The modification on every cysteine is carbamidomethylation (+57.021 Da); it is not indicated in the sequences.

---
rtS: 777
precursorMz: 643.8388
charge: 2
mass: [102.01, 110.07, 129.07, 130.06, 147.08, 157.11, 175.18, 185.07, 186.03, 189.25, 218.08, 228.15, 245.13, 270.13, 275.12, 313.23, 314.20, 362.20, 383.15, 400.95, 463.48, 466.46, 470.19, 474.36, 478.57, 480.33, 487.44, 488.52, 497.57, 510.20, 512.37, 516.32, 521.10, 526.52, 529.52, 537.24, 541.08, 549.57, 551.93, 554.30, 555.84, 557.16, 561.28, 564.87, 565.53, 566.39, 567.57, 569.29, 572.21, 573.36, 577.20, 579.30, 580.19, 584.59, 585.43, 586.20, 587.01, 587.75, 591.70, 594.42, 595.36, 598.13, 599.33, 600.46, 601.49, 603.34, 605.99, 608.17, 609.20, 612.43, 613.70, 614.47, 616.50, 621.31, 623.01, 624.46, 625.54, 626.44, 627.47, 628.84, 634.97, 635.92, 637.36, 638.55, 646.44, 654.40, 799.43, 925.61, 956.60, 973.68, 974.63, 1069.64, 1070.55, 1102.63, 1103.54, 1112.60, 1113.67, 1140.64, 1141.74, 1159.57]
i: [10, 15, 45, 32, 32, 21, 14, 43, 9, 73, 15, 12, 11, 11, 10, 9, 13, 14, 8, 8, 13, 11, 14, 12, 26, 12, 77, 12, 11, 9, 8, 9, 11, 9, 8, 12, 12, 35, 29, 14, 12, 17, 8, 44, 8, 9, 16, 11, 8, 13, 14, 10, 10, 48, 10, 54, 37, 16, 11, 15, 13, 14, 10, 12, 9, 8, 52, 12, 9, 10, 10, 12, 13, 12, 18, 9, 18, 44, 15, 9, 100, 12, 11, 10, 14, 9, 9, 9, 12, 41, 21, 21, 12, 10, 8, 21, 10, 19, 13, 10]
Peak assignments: y1 +K 147.08; y2 +A 218.08; y3 +G 275.12; y4 +S 362.20; y10 973.68; y10++ 487.44; y11 +E 1102.63; y11++ 551.93; b2 +LA 185.07; b3 +E 314.20; b9 925.61; b11 +SG 1069.64; b12 +A 1140.64; y1-H2O 129.07; b6-NH3 621.31; a2 157.11; y5 or b9++ 463.48; p-H2O++ 634.97; y10 isotope 974.63; b11 isotope 1070.55; y11 isotope 1103.54; b12 isotope 1141.74
Putative peptide: LAEPARGETSGAK
Estimated probability: 99%
Modified residues: none | Chemical formula: C53H91N17O20 | Calculated mass: 1285.6626 Da | Precursor mass error: +0.3 ppm | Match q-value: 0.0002 | Species: Toxoplasma gondii | Order taken from the database: L1-A2, P4-T9

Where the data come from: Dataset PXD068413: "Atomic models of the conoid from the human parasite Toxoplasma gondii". The sample was obtained from Toxoplasma gondii. enzyme=trypsin. For these measurements the instrument was Orbitrap Eclipse. Low-resolution MS/MS; allow 0.5 m/z on fragment masses.